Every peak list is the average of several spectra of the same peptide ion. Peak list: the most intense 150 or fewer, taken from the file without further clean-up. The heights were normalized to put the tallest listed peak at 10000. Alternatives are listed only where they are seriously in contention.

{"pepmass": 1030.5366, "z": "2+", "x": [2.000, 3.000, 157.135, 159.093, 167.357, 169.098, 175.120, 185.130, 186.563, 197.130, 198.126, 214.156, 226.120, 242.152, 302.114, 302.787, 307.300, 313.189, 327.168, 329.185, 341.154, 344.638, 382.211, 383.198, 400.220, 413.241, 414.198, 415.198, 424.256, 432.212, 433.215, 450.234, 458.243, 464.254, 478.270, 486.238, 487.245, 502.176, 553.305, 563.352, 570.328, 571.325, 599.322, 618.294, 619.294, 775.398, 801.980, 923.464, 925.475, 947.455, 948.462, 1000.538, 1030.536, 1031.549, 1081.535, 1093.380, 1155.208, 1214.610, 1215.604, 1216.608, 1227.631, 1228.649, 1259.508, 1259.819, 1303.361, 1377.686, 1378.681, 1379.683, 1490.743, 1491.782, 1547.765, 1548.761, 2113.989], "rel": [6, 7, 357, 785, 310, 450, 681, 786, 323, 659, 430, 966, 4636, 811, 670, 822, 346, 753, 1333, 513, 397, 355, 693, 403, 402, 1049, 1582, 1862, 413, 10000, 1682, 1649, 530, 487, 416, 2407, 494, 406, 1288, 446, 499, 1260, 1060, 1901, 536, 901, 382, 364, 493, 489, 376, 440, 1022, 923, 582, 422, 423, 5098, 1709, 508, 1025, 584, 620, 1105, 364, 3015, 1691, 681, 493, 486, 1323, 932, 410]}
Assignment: QIASLGIYPAVD[Carbamidomethyl]PLDSTSR
Confidence: 0.85
Not ruled out: QIASLGIYPAVDPLD[Carbamidomethyl]STSR (0.15)
Localization is not certain.
Modified residues: carbamidomethylation on D12
Elemental formula: C90H146N24O31
Matched intensity: 37%
Residues whose order the peaks leave open: Q1-I2, P9-V11, P13-D15, S16-S18
Ions assigned, taking the likeliest candidate: 175.120: y_1, 450.234: y_4, 775.398: y_7, 947.455: y_8, 1214.610: y_11, 1377.686: y_12, 1547.765: y_14, 242.152: b_2, 313.189: b_3, 400.220: b_4, 570.328: b_6, 382.211: b_4-H2O, 383.198: b_4-NH3, 553.305: b_6-NH3, 214.156: a_2, 1030.536: parent++, 157.135: internal IA-CO, 169.098: internal PA, 185.130: internal IA, 329.185: internal ASLG, 948.462: y_8 M+1, 1215.604: y_11 M+1, 1216.608: y_11 M+2, 1378.681: y_12 M+1, 1379.683: y_12 M+2, 1548.761: y_14 M+1

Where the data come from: The sample was obtained from Escherichia coli. For these spectra the fragmentation method was HCD.